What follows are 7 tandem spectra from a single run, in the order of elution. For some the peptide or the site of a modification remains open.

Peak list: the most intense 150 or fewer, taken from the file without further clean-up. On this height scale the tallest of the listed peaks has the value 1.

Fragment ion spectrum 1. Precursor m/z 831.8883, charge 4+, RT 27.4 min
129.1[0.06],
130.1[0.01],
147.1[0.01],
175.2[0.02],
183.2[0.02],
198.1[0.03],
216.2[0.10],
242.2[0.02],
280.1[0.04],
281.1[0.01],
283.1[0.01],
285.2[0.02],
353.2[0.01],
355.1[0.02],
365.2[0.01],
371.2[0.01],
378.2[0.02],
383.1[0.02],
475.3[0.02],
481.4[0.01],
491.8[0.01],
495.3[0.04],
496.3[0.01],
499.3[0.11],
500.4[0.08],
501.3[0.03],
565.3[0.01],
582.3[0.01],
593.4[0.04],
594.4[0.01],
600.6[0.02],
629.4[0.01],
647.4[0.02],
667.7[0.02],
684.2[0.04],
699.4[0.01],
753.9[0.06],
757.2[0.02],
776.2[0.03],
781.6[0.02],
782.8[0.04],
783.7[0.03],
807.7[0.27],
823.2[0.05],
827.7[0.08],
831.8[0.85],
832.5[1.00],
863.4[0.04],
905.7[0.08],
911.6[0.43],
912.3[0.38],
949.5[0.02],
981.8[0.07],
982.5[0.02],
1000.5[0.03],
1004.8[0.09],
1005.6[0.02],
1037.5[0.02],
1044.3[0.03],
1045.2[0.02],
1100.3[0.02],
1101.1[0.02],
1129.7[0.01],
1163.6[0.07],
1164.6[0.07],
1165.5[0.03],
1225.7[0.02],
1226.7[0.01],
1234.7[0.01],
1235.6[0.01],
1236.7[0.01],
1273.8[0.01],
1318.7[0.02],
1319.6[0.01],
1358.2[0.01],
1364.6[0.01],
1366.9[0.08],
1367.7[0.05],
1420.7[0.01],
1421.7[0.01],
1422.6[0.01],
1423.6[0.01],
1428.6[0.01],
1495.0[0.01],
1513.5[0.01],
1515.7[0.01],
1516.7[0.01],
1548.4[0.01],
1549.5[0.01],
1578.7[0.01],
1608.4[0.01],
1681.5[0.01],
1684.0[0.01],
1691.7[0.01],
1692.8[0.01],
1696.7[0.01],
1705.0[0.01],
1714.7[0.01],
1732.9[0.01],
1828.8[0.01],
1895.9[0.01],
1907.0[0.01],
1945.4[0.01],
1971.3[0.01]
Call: SKS[+79.9663]PIPGQSYLGTERPSSVSSVHSEGDYHR (0.95)
Observed mass: 3323.524 Da
Order not shown by the fragments: S1-K2, P6-Q8, S9-L11, G12-V22, S24-E25, Y28-H29
Annotated peaks: 911.6 y25(3+), 912.3 b26(3+), 807.7 prec-H3PO4(4+), 216.2 b2, 1004.8 y28-H3PO4(3+), 827.7 prec-H2O(4+), 1366.9 y25(2+), 905.7 y25-H2O(3+), 981.8 y27(3+), 1163.6 b22(2+), 495.3 b5-H3PO4, 863.4 y7, 593.4 b5, 1000.5 y8, 1044.3 y19(2+), 198.1 b2-H2O, 1037.5 y28(3+), 949.5 y26(3+), 285.2 b3-H3PO4, 475.3 y3, 982.5 y8-H2O, 175.2 y1, 355.1 a3, 383.1 b3, 647.4 y5, 1225.7 y22(2+), 496.3 b5-H3PO4+i, 565.3 a5, 629.4 y5-H2O, 594.4 b5+i

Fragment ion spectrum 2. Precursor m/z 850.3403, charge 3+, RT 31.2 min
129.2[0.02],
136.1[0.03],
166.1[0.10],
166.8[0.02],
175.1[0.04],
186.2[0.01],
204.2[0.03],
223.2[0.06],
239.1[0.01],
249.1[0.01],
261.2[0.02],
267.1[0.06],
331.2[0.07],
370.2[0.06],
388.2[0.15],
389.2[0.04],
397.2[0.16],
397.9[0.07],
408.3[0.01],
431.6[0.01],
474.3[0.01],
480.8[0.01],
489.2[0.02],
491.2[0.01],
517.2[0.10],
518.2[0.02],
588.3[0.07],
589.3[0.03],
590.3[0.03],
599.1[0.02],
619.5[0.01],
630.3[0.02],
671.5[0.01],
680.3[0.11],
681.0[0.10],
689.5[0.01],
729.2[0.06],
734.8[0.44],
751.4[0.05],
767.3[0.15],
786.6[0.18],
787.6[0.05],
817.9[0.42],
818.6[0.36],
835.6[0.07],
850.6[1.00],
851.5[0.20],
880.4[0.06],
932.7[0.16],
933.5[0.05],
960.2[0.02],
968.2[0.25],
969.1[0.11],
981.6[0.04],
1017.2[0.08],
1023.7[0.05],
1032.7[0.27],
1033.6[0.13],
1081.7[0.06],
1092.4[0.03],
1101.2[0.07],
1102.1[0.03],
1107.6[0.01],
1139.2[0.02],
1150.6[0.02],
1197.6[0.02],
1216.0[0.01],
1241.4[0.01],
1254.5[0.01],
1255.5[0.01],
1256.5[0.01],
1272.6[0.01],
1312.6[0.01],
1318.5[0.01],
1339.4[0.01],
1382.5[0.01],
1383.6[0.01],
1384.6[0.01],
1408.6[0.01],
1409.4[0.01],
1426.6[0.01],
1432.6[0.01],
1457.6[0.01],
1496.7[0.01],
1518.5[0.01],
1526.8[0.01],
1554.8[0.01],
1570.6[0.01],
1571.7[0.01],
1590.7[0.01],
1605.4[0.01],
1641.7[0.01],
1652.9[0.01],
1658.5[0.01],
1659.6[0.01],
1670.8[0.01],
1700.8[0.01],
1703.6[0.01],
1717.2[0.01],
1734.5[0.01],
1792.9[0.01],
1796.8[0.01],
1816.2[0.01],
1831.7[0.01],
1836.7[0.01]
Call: SYHEAYEPDYGGGYS[+79.9663]PSYDRR (0.98)
Observed mass: 2547.999 Da
Order not shown by the fragments: S1-Y2, P8-D9, Y14-S15, P16-D19
Annotated peaks: 817.9 prec-H3PO4(3+), 1032.7 y18-H3PO4(2+), 968.2 y17-H3PO4(2+), 397.2 y6(2+), 932.7 y16-H3PO4(2+), 767.3 y19(3+), 388.2 b3, 680.3 y12-H3PO4(2+), 517.2 b4, 166.1 y2(2+), 1017.2 y17(2+), 835.6 y14(2+), 588.3 b5, 331.2 y2, 370.2 b3-H2O, 729.2 y12(2+), 223.2 a2, 880.4 b7, 1081.7 y18(2+), 751.4 b6, 981.6 y16(2+), 389.2 b3+i, 175.1 y1, 589.3 b5+i, 1092.4 b9, 136.1 imm Y, 518.2 b4+i, 1139.2 b20-H3PO4(2+), 599.1 y11-H3PO4(2+), 1255.5 b10, 1256.5 b10+i, 1312.6 b11, 1426.6 b13, 1457.6 y12, 1700.8 y15-H3PO4

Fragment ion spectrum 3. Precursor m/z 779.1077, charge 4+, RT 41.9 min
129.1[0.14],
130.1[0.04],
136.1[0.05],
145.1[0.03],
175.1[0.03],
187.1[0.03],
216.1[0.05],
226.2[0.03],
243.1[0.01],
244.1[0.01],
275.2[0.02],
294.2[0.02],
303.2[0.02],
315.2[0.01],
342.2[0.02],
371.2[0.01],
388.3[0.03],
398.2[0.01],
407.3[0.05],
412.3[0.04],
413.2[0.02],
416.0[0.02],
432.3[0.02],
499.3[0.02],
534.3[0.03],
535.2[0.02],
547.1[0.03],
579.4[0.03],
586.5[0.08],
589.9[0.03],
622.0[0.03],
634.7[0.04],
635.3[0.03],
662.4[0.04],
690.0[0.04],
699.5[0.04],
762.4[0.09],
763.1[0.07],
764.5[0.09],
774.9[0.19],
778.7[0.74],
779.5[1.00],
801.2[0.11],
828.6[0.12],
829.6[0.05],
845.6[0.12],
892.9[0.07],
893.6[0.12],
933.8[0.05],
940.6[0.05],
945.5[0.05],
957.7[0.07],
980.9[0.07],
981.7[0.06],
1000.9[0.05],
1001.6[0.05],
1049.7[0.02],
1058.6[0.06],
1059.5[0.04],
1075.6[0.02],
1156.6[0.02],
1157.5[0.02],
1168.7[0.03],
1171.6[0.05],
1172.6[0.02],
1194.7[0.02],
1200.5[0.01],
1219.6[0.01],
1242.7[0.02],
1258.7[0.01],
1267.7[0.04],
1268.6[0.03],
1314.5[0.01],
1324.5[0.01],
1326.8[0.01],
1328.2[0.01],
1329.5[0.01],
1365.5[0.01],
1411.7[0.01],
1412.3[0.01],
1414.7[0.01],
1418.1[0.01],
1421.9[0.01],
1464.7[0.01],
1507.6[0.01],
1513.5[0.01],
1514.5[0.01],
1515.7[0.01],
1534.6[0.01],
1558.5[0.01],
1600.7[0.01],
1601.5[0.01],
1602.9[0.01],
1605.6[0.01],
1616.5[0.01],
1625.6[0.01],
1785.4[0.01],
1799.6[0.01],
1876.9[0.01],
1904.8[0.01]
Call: TAPPVLPTGYDSEEEEESRPMSYDEKR selected as M+1 (0.99)
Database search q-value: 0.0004
Observed mass: 3112.402 Da (M+1 peak)
Order not shown by the fragments: T1-A2, P3-V5, P7-T8, G9-Y10, S12-E13, S18-Y23
Annotated peaks: 845.6 y21(3+), 828.6 y13(2+), 892.9 y14(2+), 980.9 y25(3+), 1058.6 y17(2+), 1171.6 a12, 1000.9 y16(2+), 136.1 imm Y, 699.5 y11(2+), 634.7 y10(2+), 1267.7 y21(2+), 1168.7 y19(2+), 175.1 y1, 145.1 a2, 547.1 y4, 579.4 b6, 499.3 b10(2+), 303.2 y2, 432.3 y3, 1258.7 y21-H2O(2+), 1324.5 y22(2+)

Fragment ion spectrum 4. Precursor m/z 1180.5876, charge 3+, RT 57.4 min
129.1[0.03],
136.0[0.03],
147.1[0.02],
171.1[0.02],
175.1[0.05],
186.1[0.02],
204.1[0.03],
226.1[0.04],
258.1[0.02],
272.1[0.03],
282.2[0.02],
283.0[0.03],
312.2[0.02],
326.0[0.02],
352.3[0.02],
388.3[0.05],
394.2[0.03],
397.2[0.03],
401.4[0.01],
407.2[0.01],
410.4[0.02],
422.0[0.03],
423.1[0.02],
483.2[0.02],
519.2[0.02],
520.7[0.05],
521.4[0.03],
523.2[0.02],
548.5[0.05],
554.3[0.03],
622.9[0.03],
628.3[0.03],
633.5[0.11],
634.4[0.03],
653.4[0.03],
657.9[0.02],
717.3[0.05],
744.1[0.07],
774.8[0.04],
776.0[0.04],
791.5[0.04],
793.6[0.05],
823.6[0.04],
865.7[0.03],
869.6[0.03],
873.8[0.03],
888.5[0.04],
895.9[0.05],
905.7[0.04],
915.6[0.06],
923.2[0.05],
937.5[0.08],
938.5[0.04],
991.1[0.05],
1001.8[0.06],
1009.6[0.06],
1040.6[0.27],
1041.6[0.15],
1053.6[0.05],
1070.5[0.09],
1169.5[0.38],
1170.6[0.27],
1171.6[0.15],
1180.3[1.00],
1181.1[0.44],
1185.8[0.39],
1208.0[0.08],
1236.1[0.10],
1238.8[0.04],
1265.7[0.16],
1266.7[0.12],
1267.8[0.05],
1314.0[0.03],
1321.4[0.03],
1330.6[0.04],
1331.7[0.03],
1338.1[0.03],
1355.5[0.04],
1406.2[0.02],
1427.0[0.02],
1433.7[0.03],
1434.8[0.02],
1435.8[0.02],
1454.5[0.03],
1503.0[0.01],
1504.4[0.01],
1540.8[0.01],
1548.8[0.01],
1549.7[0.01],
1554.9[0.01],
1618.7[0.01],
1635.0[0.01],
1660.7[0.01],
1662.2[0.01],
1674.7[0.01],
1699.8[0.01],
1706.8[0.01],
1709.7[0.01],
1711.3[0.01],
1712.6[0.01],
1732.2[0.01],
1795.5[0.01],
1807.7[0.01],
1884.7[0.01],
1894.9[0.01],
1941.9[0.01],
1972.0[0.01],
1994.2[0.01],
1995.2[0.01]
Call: SHTPNPASFMVPPSASTPANNPAPQPPSSGQVIQK selected as M+1 (0.98)
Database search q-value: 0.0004
Observed mass: 3538.741 Da (M+1 peak)
Order not shown by the fragments: S1-T3, P4-M10, P12-A15, S16-T17, P18-N21, P22-A23, P24-Q25, P26-V32, I33-Q34
Annotated peaks: 1185.8 y24(2+), 1169.5 b11, 1170.6 b11+i, 1040.6 y10, 1265.7 y12, 1041.6 y10+i, 633.5 y12(2+), 1070.5 b10, 1009.6 y20(2+), 915.6 y18(2+), 1053.6 b21(2+), 520.7 y10(2+), 388.3 y3, 1338.1 b27-H2O(2+), 1433.7 y14, 129.1 y1-H2O, 258.1 y2-NH3, 519.2 b5-H2O, 147.1 y1, 1434.8 y14+i, 326.0 b3

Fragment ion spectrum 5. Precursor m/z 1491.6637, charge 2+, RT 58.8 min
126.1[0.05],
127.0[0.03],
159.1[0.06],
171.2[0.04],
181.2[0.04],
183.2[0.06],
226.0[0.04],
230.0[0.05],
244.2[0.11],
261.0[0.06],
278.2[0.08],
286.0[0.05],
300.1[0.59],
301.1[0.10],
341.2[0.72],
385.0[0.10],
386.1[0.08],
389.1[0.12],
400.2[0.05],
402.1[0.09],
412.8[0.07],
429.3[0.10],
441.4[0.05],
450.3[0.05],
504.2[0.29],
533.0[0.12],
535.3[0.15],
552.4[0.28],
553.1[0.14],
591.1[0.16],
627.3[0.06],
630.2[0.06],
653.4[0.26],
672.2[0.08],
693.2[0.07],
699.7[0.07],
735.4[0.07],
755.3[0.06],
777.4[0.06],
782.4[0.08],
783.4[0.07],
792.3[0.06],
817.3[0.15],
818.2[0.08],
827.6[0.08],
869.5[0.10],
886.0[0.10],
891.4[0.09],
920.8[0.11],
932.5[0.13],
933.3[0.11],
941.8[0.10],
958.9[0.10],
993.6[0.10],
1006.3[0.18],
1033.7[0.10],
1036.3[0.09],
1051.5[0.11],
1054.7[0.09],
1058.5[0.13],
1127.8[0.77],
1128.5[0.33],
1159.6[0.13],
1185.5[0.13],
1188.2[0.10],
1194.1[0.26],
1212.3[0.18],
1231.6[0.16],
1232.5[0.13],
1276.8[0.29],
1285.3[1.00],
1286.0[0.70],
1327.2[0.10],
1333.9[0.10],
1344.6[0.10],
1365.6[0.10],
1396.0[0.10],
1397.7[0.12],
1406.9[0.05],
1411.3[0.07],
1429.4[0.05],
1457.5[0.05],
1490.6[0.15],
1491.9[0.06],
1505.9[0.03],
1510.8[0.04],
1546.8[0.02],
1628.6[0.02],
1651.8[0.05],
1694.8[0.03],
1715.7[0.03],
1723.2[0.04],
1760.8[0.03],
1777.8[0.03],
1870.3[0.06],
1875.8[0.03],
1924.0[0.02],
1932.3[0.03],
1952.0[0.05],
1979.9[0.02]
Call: ADLIPYQDSPEDQDYSSTSSETPNPPK selected as M+1 (0.95)
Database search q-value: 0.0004
Observed mass: 2981.313 Da (M+1 peak)
Order not shown by the fragments: A1-L3, P5-D8, S9-D12, D14-Y15, S16-S19, P23-N24, P26-K27
Annotated peaks: 1285.3 y23(2+), 341.2 y3, 300.1 b3, 552.4 y5, 653.4 y6, 1231.6 y12, 535.3 y5-NH3, 1232.5 y12+i, 932.5 y17-H2O(2+), 244.2 y2, 1344.6 b12, 869.5 y8, 1033.7 y19(2+), 782.4 y7, 159.1 a2, 755.3 y14(2+)

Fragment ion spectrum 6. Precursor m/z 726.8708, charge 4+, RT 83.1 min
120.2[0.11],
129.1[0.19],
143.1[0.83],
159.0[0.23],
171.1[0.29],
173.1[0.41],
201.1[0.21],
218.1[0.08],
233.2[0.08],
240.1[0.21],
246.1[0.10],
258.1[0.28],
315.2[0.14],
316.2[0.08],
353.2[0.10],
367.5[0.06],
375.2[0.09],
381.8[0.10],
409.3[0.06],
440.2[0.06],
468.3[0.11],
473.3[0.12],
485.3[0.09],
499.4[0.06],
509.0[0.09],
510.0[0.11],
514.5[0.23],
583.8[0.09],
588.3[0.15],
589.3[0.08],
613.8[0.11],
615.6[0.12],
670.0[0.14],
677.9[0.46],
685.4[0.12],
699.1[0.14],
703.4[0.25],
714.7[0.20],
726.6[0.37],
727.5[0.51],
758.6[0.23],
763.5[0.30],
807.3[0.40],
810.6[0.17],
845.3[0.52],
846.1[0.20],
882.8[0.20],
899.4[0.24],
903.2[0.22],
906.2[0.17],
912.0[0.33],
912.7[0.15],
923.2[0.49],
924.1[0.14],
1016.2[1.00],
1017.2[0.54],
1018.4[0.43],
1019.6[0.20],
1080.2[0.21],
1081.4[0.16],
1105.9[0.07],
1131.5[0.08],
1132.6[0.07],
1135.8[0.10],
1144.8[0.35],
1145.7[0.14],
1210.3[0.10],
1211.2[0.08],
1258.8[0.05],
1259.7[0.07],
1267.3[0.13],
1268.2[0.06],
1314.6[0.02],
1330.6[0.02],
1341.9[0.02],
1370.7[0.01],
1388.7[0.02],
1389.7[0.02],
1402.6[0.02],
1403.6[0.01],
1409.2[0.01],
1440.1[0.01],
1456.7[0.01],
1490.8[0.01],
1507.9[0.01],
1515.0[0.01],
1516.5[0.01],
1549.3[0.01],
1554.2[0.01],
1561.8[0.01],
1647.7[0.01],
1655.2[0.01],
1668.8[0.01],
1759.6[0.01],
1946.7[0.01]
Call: GISLNMEQWSQLKEQISDIDDAVRK selected as M+1 (0.99)
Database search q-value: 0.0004
Observed mass: 2903.454 Da (M+1 peak)
Order not shown by the fragments: G1-I2, S10-K13, S17-I19, A22-K25
Annotated peaks: 1016.2 y17(2+), 143.1 a2, 845.3 y21(3+), 923.2 y16(2+), 677.9 y17(3+), 1018.4 y9, 807.3 y20(3+), 1144.8 y19(2+), 912.0 y23(3+), 763.5 y19(3+), 171.1 b2, 258.1 b3, 703.4 y6, 159.0 imm W, 758.6 b13(2+), 240.1 b3-H2O, 1080.2 y18(2+), 1019.6 y9+i, 882.8 y22(3+), 129.1 y1-H2O, 588.3 y5, 1267.3 y21(2+), 473.3 y4, 685.4 y6-H2O or b12-H2O(2+), 468.3 b5-NH3, 510.0 y9(2+), 1210.3 y20(2+), 353.2 b4-H2O, 1135.8 y19-H2O(2+), 485.3 b5, 1131.5 y10, 1259.7 y11, 1132.6 y10+i, 1388.7 y12, 1389.7 y12+i

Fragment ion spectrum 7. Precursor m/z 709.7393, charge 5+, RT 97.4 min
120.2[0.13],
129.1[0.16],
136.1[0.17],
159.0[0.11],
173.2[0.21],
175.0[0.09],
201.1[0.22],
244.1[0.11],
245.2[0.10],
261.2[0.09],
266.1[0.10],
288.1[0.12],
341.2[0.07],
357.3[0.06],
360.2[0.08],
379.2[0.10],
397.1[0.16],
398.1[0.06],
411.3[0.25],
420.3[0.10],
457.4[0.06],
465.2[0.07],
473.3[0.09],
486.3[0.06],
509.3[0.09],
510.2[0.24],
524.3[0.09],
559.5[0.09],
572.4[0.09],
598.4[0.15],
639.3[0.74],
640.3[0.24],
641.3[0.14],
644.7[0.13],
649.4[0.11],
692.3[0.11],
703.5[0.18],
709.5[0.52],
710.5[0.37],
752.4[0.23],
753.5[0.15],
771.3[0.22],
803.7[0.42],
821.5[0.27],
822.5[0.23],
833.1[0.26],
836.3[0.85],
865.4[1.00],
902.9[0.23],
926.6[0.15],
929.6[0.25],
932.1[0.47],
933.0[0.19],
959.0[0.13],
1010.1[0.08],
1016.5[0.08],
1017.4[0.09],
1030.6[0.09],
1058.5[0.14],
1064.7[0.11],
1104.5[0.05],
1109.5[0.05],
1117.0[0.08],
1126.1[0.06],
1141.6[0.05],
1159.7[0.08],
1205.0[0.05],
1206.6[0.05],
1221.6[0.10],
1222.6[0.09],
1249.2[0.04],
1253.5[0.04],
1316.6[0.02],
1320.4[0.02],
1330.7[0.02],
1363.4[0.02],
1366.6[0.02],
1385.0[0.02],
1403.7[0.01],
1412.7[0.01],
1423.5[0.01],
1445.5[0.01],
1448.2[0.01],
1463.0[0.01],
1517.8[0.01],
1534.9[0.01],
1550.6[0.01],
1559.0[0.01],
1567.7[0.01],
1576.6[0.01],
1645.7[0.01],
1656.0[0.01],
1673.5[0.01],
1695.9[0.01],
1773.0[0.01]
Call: unknown
Observed mass: 3543.660 Da

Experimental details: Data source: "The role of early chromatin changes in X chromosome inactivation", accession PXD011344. The sample under study is from Mus musculus. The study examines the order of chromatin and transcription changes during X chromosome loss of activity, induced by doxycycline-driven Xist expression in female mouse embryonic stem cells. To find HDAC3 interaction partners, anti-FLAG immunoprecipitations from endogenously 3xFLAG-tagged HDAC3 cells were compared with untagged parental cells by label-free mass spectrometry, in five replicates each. Recorded for this sample: strain: TX1072 female embryonic stem cell line or derived clone; material: embryonic stem cell nuclear extract; extract: anti-FLAG immunoprecipitation, on-bead digest. The peptides result from digestion with trypsin. Run on Orbitrap Fusion, fragmented with HCD. Expect fragment mass errors of up to 0.5 m/z.